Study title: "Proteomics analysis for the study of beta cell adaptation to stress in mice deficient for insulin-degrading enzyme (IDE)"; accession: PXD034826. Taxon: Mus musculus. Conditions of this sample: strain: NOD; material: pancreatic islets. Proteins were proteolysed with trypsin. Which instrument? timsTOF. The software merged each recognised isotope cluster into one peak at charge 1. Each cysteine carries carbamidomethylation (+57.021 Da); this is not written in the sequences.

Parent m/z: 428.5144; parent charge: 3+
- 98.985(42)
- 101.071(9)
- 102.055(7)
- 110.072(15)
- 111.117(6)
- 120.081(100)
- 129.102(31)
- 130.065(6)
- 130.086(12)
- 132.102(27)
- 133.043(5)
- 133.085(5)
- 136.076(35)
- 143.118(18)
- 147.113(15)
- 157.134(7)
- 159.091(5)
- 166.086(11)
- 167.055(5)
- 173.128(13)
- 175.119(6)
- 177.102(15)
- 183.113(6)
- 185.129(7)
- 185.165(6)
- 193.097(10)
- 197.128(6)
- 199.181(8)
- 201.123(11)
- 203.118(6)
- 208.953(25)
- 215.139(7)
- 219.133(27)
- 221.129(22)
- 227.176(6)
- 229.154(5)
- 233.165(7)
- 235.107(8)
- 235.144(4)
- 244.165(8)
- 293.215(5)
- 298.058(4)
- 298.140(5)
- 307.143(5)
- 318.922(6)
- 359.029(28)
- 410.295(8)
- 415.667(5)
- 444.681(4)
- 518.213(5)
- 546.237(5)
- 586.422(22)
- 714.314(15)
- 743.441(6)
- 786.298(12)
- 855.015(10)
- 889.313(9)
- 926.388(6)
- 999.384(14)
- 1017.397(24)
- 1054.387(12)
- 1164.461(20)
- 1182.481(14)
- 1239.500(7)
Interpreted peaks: y(1) +K = 147.11 | y(2) +C = 307.14 | y(8)++ = 518.21 | y(9) +F = 1182.48 | y(1)-H2O = 129.10 | y(1)-NH3 = 130.09 | y(7)-H2O++ = 444.68 | y(8)-H2O = 1017.40 | y(9)-H2O = 1164.46 | a(2) = 221.13 | Imm-E = 102.06 | Imm-F = 120.08 | Imm-C(cam) = 133.04
First choice: TFESLVDFCK plus a calcium ion in place of two protons (+37.947 Da), site not determined
Confidence in the match: 40%
Observed mass: 1282.521 Da